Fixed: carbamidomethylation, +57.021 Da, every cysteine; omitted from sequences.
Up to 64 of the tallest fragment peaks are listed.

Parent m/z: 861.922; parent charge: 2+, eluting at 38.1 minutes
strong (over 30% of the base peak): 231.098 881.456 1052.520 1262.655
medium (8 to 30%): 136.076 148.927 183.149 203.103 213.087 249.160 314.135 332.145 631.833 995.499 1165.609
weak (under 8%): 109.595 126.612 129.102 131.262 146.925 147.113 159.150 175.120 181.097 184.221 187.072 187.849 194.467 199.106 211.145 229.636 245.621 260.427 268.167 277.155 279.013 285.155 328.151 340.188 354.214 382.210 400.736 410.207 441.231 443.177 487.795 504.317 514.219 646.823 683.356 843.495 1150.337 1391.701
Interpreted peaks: 175.12 is y1 +R, 683.36 is y5, 881.46 is y7 +PT, 441.23 is y7²⁺, 995.50 is y8 +N, 1052.52 is y9 +G, 1165.61 is y10 +I, 1262.66 is y11 +P, 631.83 is y11²⁺, 1391.70 is y12 +E, 231.10 is b2 +TE, 332.15 is b3 +T, 213.09 is b2-H2O, 314.14 is b3-H2O, 443.18 is b4-H2O, 203.10 is a2, 181.10 is internal PT-H2O, 183.15 is internal PI-CO, 199.11 is internal PT, 211.15 is internal PI, 249.16 is internal LY-CO, 268.17 is internal PIG, 277.16 is internal LY, 285.16 is internal IGN, 328.15 is internal TEP, 340.19 is internal EPI, 382.21 is internal PIGN, 136.08 is immonium Y
Top hit: TETEPIGNPTMTLYR, probability 0.99
Formula: C74H119N19O26S
Monoisotopic mass: 1721.8294 Da
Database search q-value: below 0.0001
Precursor neutral mass: 1721.829 Da
Stretches of unproven order: T1-E2, P9-T10, M11-Y14

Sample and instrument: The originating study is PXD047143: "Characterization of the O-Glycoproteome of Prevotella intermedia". Sample from Prevotella intermedia ATCC 25611 = DSM 20706. The sample: strain: ATCC 25611. The proteins were cleaved with trypsin. The data come from Orbitrap Fusion Lumos.